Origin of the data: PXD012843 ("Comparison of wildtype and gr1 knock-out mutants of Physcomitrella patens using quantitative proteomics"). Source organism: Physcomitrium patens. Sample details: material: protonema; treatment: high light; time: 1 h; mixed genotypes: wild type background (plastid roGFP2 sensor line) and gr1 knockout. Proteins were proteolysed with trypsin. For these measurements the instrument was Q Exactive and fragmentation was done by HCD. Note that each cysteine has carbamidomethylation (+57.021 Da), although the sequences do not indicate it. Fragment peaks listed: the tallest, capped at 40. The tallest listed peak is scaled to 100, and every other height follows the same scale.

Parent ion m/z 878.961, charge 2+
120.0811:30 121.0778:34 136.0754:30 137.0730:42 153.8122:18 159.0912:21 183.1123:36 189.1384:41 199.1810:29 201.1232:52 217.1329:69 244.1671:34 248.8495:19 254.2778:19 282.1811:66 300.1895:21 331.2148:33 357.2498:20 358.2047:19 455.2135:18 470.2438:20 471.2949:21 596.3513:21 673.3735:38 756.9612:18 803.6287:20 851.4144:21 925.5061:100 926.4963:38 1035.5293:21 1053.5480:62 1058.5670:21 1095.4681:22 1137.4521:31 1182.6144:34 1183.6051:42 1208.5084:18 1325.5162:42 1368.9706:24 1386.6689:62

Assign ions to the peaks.
120.0811 is imm(F) | 183.1123 is b2-H2O | 201.1232 is b2 | 244.1671 is y2 | 282.1811 is b3-H2O | 300.1895 is b3 | 358.2047 is y3 | 455.2135 is int(PEEV) | 471.2949 is y4 | 925.5061 is y8 | 1035.5293 is y10-H2O | 1053.5480 is y10 | 1182.6144 is y11 | 1386.6689 is y13

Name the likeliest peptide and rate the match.
VTVAGFEGAPEEVLNPK
Reliability: 0.99

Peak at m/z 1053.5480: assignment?
m/z 1053.5480 = y10; the last 10 residues (GAPEEVLNPK), charge 1+.

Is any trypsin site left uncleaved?
No site was missed.

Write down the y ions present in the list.
y2, y3, y4, y8, y10, y11 and y13.

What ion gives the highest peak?
The peak at m/z 925.5061 is the ion y8, which here means the last 8 residues (PEEVLNPK), charge 1+.